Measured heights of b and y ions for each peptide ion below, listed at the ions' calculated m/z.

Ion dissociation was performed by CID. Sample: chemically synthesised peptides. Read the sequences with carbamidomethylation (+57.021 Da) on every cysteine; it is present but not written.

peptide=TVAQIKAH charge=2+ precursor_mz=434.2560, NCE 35
156.077 230 y1
201.123 340 b2
227.114 50 y2
272.160 80 b3
298.679 20 y5++
321.203 10 b6++
334.198 999 y6++
355.209 130 y3
356.721 60 b7++
383.732 110 y7++
400.219 70 b4
468.293 220 y4
513.303 80 b5
596.352 170 y5
641.398 20 b6
667.389 939 y6
712.435 170 b7

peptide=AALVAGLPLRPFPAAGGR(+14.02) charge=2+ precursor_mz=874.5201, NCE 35
256.166 80 b3
303.178 20 y3
355.234 100 b4
374.215 40 y4
426.271 120 b5
445.252 30 y5
471.767 40 y9++
483.293 280 b6
528.309 50 y10++
542.305 170 y6
576.835 260 y11++
596.377 160 b7
603.872 20 b12++
633.378 110 y12++
661.888 100 y13++
687.916 20 b14++
689.373 90 y7
693.429 30 b8
697.407 200 y14++
723.435 40 b15++
746.941 140 y15++
751.946 20 b16++
780.456 20 b17++
786.426 999 y8
803.483 70 y16++
806.513 30 b9
839.002 40 y17++
942.527 20 y9
962.615 370 b10
1059.667 30 b11
1152.664 180 y11
1206.736 320 b12
1265.748 20 y12
1303.788 30 b13
1322.769 60 y13
1374.826 130 b14
1393.806 40 y14
1445.863 130 b15
1502.884 40 b16
1559.906 420 b17

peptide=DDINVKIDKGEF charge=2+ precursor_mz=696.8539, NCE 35
231.061 30 b2
343.179 30 b6++
344.145 90 b3
352.150 30 y3
458.188 160 b4
468.263 20 y8++
480.245 140 y4
521.282 20 b9++
525.285 160 y9++
549.793 30 b10++
557.257 300 b5
581.827 999 y10++
595.272 210 y5
614.314 330 b11++
639.340 979 y11++
708.356 190 y6
798.436 120 b7
836.451 579 y7
913.463 140 b8
935.520 160 y8
1041.557 140 b9
1049.563 170 y9
1098.579 40 b10
1227.622 10 b11

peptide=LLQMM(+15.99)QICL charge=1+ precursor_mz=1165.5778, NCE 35
355.234 10 b3
486.274 20 b4
533.275 30 y4
633.310 130 b5
680.311 120 y5
761.368 290 b6
811.351 80 y6
874.453 999 b7
939.410 110 y7
1034.483 440 b8
1052.494 10 y8

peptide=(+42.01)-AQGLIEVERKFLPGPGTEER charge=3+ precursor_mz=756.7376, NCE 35
242.114 60 b2
299.135 300 b3
304.162 40 y2
344.667 40 y6++
412.219 210 b4
421.704 180 y8++
478.246 40 y9++
525.303 120 b5
534.252 10 y4
583.830 20 b10++
591.273 30 y5
615.828 20 y11++
654.346 70 b6
657.364 250 b11++
688.326 120 y6
693.878 150 y12++
713.906 410 b12++
745.348 90 y7
790.943 20 b14++
807.934 170 y14++
839.470 10 b15++
842.400 999 y8
872.455 390 y15++
918.504 10 b17++
928.997 509 y16++
955.484 140 y9
983.026 40 b18++
985.539 90 y17++
1014.050 340 y18++
1038.558 70 b9
1047.547 100 b19++
1078.079 10 y19++
1102.553 60 y10
1166.653 40 b10
1313.721 20 b11
1426.805 70 b12

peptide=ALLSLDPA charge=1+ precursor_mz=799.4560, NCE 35
298.213 50 b3
302.135 10 y3
385.245 60 b4
498.329 100 b5
502.251 40 y5
613.356 999 b6
615.335 60 y6
710.408 50 b7

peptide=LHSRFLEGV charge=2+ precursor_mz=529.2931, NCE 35
175.108 40 y2
251.150 569 b2
304.150 40 y3
338.182 50 b3
377.722 100 b6++
417.234 10 y4
442.243 999 b7++
470.754 549 b8++
472.751 719 y8++
494.283 110 b4
564.303 20 y5
641.352 40 b5
720.404 70 y6
754.436 260 b6
807.436 999 y7
883.478 140 b7
940.500 40 b8
944.495 20 y8

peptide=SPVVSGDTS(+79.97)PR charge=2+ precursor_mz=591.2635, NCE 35
175.119 60 y1
185.092 50 b2
272.172 290 y2
284.160 330 b3
328.126 30 y5++
356.637 30 y6++
383.229 410 b4
400.153 30 y7++
439.170 80 y3
449.687 50 y8++
470.261 300 b5
499.221 170 y9++
527.282 919 b6
540.218 300 y4
547.748 260 y10++
642.309 120 b7
655.245 100 y5
712.266 539 y6
743.357 60 b8
799.298 999 y7
898.367 430 y8
910.355 20 b9
997.435 100 y9
1007.408 70 b10

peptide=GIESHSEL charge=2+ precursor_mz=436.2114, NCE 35
132.102 140 y1
171.113 290 b2
243.121 20 y4++
300.155 50 b3
348.177 40 y3
351.159 100 y6++
370.664 210 b7++
387.187 20 b4
407.701 100 y7++
485.235 30 y4
524.246 40 b5
572.267 240 y5
611.278 30 b6
701.310 999 y6
740.321 859 b7

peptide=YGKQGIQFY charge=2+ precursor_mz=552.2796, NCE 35
182.081 280 y1
221.092 50 b2
239.126 20 b4++
267.637 20 b5++
329.150 799 y2
349.187 120 b3
388.208 80 b7++
442.237 30 y7++
457.208 280 y3
461.743 739 b8++
470.748 150 y8++
477.246 200 b4
534.267 250 b5
570.292 20 y4
627.314 40 y5
647.351 609 b6
755.372 150 y6
775.410 999 b7
883.467 160 y7
922.478 370 b8
940.489 180 y8